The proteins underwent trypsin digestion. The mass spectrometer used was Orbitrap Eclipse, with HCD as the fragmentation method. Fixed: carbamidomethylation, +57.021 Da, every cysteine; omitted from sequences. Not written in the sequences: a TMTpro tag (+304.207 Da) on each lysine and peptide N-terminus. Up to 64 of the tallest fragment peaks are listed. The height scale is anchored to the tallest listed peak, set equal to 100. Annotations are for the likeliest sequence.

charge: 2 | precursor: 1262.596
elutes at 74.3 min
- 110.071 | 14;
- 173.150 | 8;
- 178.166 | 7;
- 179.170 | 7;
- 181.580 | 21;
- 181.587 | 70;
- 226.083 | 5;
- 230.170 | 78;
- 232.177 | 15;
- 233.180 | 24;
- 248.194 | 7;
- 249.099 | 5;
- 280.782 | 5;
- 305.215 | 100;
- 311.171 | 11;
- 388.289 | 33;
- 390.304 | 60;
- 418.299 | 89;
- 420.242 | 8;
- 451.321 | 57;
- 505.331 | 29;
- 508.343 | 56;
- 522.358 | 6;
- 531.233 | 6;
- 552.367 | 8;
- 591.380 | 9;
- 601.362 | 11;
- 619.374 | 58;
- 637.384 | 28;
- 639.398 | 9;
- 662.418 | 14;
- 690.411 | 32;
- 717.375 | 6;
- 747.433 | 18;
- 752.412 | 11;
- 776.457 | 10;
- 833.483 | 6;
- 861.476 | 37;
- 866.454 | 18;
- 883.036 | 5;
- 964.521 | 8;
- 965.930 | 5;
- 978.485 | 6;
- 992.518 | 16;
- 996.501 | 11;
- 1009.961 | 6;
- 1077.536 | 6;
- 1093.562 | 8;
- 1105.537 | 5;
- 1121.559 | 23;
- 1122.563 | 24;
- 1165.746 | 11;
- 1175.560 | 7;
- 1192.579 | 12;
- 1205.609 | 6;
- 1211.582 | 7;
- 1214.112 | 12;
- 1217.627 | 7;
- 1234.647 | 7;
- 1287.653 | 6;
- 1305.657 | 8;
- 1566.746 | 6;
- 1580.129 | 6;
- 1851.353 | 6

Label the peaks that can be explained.
305.215 is whole tag | 390.304 is a1 | 418.299 is b1 | 451.321 is y1 | 505.331 is b2 | 508.343 is y2 | 591.380 is a3 | 601.362 is b3-H2O | 619.374 is b3 | 637.384 is y3 | 662.418 is a4 | 690.411 is b4 | 747.433 is b5 | 752.412 is y4 | 833.483 is a6 | 861.476 is b6 | 866.454 is y5 | 964.521 is a7 | 992.518 is b7 | 1093.562 is a8 | 1105.537 is y7-H2O | 1121.559 is b8 | 1122.563 is b8 isotope | 1192.579 is y8-H3PO4 | 1217.627 is b9-NH3 | 1234.647 is b9 | 1305.657 is y9-H3PO4

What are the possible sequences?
{"ISNAGNMEIS[Phospho]QENDEGK": 0.99}

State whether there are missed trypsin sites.
The peptide contains none.

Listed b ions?
b1, b2, b3, b4, b5, b6, b7, b8 and b9.

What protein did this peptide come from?
TFIIS N-terminal domain-containing protein (PF3D7_0905800, Q8I391), residues 63 to 79.

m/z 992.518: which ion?
Assignment for m/z 992.518: b7, i.e. the first 7 residues (ISNAGNM), charge 1+.